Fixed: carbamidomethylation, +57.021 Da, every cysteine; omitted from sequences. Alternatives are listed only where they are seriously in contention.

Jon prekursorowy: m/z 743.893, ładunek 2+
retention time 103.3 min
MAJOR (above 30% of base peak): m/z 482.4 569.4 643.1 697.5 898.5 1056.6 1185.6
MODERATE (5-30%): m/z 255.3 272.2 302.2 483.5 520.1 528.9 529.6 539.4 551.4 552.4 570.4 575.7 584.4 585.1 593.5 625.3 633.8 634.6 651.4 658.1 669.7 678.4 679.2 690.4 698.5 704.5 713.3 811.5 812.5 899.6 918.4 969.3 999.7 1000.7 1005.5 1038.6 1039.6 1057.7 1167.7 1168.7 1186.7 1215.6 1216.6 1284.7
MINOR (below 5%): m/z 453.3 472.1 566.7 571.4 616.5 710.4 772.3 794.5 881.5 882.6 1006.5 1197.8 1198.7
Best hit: MAVEGTSNKSPIPR [0.99]
Mods: none
Molecular formula: C62H107N19O21S
Theoretical neutral mass: 1485.7610 Da
Share of listed intensity explained: 79%
Cleavages seen: 11 of 13
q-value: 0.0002
Protein: Acrosomal protein KIAA1210 (KIAA1210, Q9ULL0)
Location: 1177-1190
Taxon: Homo sapiens
Observed mass: 1485.771 Da
Order taken from the database: P11-I12, P13-R14
Peak annotations: y2 at 272.2 | y4 at 482.4 | y5 at 569.4 | y6 at 697.5 | y7 at 811.5 | y8 at 898.5 | y9 at 999.7 | y10 at 1056.6 | y10^2+ at 528.9 | y11 at 1185.6 | y11^2+ at 593.5 | y12^2+ at 643.1 | y13^2+ at 678.4 | b3 at 302.2 | b9 at 918.4 | b10 at 1005.5 | b12 at 1215.6 | y2-NH3 at 255.3 | y5-H2O at 551.4 | y7-NH3 at 794.5 | y8-NH3 at 881.5 | y10-H2O at 1038.6 | y11-H2O at 1167.7 | y11-H2O^2+ at 584.4 | b8-H2O at 772.3 | y4 isotope at 483.5 | y5 isotope at 570.4 | y6 isotope at 698.5 | y7 isotope at 812.5 | y8 isotope at 899.6 | y9 isotope at 1000.7 | b10 isotope at 1006.5 | y10 isotope at 1057.7 | y11 isotope at 1186.7 | b12 isotope at 1216.6

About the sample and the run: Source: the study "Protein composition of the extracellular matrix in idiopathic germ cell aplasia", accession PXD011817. The analysed material came from Homo sapiens. Conditions of this sample: material: testis decellularized extracellular matrix; clinical group: idiopathic non-obstructive azoospermia; extract: urea/thiourea/CHAPS/Zwittergent solubilized ECM proteins, tryptic FASP digest. The protease here was trypsin. The measurements were made on LTQ Orbitrap. The fragment scans are low resolution (about ±0.5 m/z).